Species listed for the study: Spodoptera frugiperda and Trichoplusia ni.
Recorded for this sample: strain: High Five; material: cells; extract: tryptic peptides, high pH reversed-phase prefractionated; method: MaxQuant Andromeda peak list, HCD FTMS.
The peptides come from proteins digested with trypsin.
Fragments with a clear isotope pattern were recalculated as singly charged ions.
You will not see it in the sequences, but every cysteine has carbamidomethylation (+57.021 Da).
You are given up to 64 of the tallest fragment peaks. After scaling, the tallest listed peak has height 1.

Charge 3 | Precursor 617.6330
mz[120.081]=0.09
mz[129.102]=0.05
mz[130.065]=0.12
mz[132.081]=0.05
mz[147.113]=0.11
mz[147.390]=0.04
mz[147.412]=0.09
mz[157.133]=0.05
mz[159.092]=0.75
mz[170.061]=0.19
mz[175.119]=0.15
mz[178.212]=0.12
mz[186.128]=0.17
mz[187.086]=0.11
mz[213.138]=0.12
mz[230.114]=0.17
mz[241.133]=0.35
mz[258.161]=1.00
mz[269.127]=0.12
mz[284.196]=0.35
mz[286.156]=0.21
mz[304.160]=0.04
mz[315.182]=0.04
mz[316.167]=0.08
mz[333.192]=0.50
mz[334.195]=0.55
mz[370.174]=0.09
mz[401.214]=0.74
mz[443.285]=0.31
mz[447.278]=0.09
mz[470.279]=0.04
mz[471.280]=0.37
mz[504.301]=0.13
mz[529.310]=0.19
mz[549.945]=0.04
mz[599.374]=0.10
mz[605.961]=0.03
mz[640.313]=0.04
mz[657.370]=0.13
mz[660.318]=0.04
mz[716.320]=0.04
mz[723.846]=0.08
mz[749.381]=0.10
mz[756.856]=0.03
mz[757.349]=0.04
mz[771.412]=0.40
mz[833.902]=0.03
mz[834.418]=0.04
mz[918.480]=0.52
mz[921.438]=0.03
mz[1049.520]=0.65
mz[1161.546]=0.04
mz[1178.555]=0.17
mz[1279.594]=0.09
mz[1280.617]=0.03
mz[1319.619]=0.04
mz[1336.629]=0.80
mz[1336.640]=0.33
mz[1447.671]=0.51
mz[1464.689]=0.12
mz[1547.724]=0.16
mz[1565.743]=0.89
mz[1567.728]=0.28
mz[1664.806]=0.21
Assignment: WVTQGTEMFNQKPER (0.99)
PTMs: none
Molecular formula: C81H123N23O25S
Precursor error: -0.5 ppm
Intensity explained: 60%
Backbone bonds with an ion: 14 of 14
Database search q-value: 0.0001
Measured neutral mass: 1849.877 Da
Order not shown by the fragments: none
Peak identities:
120.081: immonium F
159.092: immonium W
175.119: y1
230.114: int TQ
258.161: a2
286.156: b2
304.160: y2
401.214: y3
529.310: y4
640.313: y10 2+
657.370: y5
723.846: y12-H2O 2+
771.412: y6
918.480: y7
1049.520: y8
1161.546: y9-NH3
1178.555: y9
1279.594: y10
1319.619: y11-NH3
1336.629: y11
1447.671: y12-NH3
1464.689: y12
1547.724: b13
1565.743: y13
1664.806: y14